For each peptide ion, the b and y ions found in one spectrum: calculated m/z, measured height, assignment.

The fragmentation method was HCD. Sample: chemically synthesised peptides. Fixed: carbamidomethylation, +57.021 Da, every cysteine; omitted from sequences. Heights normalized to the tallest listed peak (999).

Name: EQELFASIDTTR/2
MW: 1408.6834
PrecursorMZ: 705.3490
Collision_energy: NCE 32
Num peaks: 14
175.119 59 y1
258.108 176 b2
276.167 30 y2
377.214 190 y3
387.151 178 b3
492.241 130 y4
500.235 33 b4
605.325 105 y5
647.304 16 b5
692.357 492 y6
763.394 843 y7
910.463 999 y8
1023.547 360 y9
1152.589 381 y10

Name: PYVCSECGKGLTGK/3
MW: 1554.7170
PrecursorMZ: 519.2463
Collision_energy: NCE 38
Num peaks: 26
147.113 306 y1
204.134 543 y2
261.123 999 b2
302.195 16 y6++
305.182 510 y3
330.706 23 y7++
360.192 217 b3
410.721 129 y8++
418.266 86 y4
475.287 587 y5
518.758 169 y10++
520.222 105 b4
569.736 32 b10++
598.774 584 y11++
603.382 119 y6
607.254 45 b5
648.308 175 y12++
660.404 408 y7
729.839 64 y13++
736.297 22 b6
820.435 378 y8
949.477 198 y9
1036.509 453 y10
1138.466 10 b10
1196.540 253 y11
1295.608 17 y12

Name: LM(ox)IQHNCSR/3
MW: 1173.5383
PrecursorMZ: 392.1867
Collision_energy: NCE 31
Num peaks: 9
175.119 310 y1
261.127 198 b2
337.145 554 y5++
422.182 311 y3
457.717 269 y7++
531.234 425 y8++
536.225 910 y4
673.283 999 y5
801.342 203 y6

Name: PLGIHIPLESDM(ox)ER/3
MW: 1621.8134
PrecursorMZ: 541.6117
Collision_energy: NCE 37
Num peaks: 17
175.119 156 y1
211.144 390 b2
259.658 285 b5++
268.166 310 b3
316.200 73 b6++
364.726 52 b7++
381.250 234 b4
451.197 147 y3
496.721 166 y8++
518.309 999 b5
566.224 65 y4
631.393 226 b6
653.256 254 y5
782.299 368 y6
895.383 212 y7
992.435 414 y8
1105.519 27 y9

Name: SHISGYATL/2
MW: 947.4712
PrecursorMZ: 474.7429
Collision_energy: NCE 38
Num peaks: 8
132.102 416 y1
225.098 999 b2
233.150 260 y2
338.182 355 b3
425.214 56 b4
482.236 182 b5
645.299 225 b6
716.336 89 b7